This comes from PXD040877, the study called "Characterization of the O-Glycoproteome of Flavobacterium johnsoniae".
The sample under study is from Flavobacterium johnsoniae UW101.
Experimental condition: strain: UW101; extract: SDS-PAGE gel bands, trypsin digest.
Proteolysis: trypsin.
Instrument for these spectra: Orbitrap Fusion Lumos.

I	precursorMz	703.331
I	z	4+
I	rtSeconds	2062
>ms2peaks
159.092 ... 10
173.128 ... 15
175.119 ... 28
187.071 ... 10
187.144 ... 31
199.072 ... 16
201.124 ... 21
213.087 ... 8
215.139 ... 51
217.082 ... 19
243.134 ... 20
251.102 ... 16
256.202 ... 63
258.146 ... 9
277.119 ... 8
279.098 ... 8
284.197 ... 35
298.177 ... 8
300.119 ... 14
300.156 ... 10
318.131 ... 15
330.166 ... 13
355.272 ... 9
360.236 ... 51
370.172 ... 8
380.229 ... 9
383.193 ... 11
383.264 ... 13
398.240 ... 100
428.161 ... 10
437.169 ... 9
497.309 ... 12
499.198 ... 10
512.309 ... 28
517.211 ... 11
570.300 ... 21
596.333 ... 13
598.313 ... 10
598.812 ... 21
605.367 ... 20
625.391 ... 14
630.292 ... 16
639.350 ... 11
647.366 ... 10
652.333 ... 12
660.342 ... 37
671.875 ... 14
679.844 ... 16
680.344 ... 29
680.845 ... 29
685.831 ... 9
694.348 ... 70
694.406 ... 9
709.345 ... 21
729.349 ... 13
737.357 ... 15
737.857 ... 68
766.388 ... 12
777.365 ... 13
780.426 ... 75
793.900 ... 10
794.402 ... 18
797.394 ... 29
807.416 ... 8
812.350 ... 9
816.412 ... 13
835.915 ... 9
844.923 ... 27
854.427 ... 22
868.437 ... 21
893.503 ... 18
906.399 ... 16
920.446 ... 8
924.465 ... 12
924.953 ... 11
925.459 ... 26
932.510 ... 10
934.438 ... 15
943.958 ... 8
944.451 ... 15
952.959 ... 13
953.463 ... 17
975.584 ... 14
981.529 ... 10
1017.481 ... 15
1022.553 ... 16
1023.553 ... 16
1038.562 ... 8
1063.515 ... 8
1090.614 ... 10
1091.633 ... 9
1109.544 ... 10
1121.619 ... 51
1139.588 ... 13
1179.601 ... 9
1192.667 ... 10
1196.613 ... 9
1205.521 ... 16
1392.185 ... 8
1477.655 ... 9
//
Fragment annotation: 737.857 [y13^2], 215.139 [a2], 360.236 [y3], 660.342 [y6], 680.845 [y12^2 iso1], 680.344 [y12^2], 175.119 [y1], 844.923 [y15^2], 925.459 [y8], 854.427 [y7], 598.812 [y11^2], 570.300 [y10^2], 243.134 [b2], 794.402 [y14^2], 953.463 [y17^2 iso1], 1205.521 [b12-H2O], 906.399 [b9], 630.292 [b7], 318.131 [int SET], 944.451 [y17-NH3^2], 1017.481 [y18^2], 300.119 [int SET-H2O], 330.166 [int TID], 1139.588 [y10], 777.365 [b8], 952.959 [y17^2], 729.349 [y13-NH3^2], 159.092 [y4^3], 300.156 [b3], 1196.613 [y11], 1179.601 [y11-NH3], 437.169 [int DYGT], 835.915 [y15-H2O^2], 943.958 [y17-H2O^2]
What it could be:
- IEGAGMAFESETIDYGTIAH[Carbamidomethyl]NADGKR, moderate, 70%
- none of these, very low, 30%